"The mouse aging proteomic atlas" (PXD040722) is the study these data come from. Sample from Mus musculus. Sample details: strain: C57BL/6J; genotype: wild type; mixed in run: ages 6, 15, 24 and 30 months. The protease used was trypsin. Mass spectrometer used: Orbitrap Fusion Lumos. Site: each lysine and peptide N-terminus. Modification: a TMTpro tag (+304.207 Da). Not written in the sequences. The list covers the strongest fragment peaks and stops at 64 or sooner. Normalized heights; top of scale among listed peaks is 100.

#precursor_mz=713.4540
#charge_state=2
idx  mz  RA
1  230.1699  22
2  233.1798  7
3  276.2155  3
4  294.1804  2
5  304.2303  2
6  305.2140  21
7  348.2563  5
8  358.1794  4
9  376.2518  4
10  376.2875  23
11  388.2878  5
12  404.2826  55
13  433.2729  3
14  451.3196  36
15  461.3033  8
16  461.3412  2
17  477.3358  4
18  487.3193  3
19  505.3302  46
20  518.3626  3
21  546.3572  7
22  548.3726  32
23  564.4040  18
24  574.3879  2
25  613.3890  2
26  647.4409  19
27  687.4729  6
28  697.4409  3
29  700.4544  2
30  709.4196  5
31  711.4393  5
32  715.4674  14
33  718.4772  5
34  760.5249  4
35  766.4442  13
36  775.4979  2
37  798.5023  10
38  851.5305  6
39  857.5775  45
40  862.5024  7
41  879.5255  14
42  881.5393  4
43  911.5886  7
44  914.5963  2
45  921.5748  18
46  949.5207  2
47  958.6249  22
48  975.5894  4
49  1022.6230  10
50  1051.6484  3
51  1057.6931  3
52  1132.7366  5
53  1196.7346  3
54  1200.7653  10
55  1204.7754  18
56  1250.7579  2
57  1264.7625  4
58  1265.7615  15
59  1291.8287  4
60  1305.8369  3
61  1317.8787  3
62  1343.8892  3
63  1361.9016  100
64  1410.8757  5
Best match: VTPLM[+15.9949]IK
Conf.: strong, 90%
Other possibilities: VTPIM[+15.9949]LK (very weak, 10%)
Mods: oxidation on M5 | Formula: C53[13C]14H118N10[15N]4O16S | Monoisotopic mass: 1424.8922 Da | Mass error: +0.9 ppm | Bond coverage: 5 of 6 | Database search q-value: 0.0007 | Order taken from the database: P3-L4
Explained peaks, assuming the first: y1 451.3196, y2 564.4040, y3 711.4393, y5 921.5748, y6 1022.6230, b1 404.2826, b2 505.3302, b4 715.4674, b5 862.5024, b6 975.5894, y3-CH4SO 647.4409, y4-CH4SO 760.5249, y5-CH4SO 857.5775, y6-CH4SO 958.6249, b2-H2O 487.3193, b5-CH4SO 798.5023, b6-CH4SO 911.5886, a1 376.2875, a2 477.3358, a3 574.3879, a4 687.4729, internal-PLM[+15.9949] 358.1794, whole tag 305.2140